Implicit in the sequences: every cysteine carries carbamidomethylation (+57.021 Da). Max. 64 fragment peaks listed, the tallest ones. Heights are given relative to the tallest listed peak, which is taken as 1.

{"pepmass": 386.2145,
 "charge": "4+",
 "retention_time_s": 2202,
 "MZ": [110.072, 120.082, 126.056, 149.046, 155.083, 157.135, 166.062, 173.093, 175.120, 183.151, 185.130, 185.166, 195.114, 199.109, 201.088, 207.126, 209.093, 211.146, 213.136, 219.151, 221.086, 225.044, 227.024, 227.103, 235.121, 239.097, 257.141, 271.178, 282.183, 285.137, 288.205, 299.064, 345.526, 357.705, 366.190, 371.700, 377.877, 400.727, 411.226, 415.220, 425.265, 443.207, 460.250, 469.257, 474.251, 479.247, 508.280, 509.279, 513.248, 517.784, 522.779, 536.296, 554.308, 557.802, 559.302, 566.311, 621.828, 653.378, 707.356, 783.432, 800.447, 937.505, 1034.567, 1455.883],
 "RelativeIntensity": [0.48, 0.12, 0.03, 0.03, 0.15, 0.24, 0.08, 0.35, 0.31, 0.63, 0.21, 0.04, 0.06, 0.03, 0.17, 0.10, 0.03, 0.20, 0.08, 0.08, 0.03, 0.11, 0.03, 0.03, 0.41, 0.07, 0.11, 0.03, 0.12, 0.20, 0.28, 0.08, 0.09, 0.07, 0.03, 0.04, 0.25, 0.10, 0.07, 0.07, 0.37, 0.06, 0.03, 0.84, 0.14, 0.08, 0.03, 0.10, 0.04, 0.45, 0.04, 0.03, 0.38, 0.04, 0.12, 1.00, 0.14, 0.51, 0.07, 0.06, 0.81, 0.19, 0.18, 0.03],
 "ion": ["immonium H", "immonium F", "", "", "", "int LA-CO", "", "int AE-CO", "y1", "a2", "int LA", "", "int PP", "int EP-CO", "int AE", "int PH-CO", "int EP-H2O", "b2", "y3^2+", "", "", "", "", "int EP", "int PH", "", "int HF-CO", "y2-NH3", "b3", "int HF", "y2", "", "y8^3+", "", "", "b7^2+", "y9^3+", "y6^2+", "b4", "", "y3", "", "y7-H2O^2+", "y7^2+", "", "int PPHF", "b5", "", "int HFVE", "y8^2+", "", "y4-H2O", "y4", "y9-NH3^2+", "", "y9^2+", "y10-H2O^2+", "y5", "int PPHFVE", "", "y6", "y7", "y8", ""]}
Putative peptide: PLAEPPHFVEHIR (99%)
Modified residues: none | Elemental formula: C72H108N20O18 | Mass error: +9.0 ppm | Share of listed intensity explained: 87% | Backbone bonds with an ion: 11 of 12 | From protein: Protein N-terminal asparagine amidohydrolase (NTAN1, Q96AB6) | Protein positions: 257-269 | Neutral mass: 1540.829 Da

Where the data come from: organism=Homo sapiens. Fragmentation was done with HCD.